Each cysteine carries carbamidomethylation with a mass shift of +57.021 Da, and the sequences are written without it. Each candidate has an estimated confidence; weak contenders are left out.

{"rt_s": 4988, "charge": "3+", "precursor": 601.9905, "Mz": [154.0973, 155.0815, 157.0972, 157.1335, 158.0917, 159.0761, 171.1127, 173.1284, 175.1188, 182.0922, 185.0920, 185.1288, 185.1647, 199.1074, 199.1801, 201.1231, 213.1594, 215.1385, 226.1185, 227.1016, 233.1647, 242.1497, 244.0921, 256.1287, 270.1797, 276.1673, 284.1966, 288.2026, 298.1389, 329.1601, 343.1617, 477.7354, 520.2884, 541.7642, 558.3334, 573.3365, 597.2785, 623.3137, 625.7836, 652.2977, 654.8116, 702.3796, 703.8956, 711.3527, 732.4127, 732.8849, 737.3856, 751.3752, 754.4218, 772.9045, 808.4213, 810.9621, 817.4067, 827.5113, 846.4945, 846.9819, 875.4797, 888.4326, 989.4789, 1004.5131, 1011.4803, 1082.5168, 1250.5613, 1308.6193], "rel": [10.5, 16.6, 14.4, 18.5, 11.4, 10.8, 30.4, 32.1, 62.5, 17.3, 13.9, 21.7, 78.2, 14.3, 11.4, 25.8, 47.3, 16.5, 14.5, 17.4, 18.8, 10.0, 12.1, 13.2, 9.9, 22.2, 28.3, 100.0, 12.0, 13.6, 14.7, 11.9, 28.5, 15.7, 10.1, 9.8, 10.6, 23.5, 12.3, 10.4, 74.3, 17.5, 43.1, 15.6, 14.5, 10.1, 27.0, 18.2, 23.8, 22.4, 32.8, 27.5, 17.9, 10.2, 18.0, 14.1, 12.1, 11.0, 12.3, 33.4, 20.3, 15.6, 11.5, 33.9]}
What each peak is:
175.1188 → y1 +R
288.2026 → y2 +L
573.3365 → y5 +GEV
702.3796 → y6 +E
817.4067 → y7 +D
477.7354 → y8++ +H
1011.4803 → y9 +G
1082.5168 → y10 +A
541.7642 → y10++
1308.6193 → y12 +PE
654.8116 → y12++
711.3527 → y13++ +L
213.1594 → b2 +LV
284.1966 → b3 +A
158.0917 → y1-NH3
597.2785 → y11-H2O++
185.1647 → a2
171.1127 → int VA
199.1074 → int PE-CO
227.1016 → int PE
270.1797 → int VAV
298.1389 → int PEA
Match: LVAVLPEAGHDEGEVLR [99%]
Modified residues: none; Theoretical neutral mass: 1802.9527 Da; Matched intensity: 46%; Protein match: Copper-translocating P-type ATPase (SPOA0365, Q5LKL6); Organism: Ruegeria pomeroyi; Neutral mass: 1802.950 Da
Likely interfering peptide: QAFISAEDKNFYTHQGYDLR [z=4] - y5 623.3137, y6 751.3752, y7 888.4326, y8 989.4789

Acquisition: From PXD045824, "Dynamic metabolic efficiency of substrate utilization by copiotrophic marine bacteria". The study's record names Alteromonas macleodii and Ruegeria pomeroyi DSS-3. Recorded for this sample: strain: DSS-3; material: cells; medium: glucose + acetate. Cleaved with trypsin. Mass spectrometer used: Orbitrap Fusion.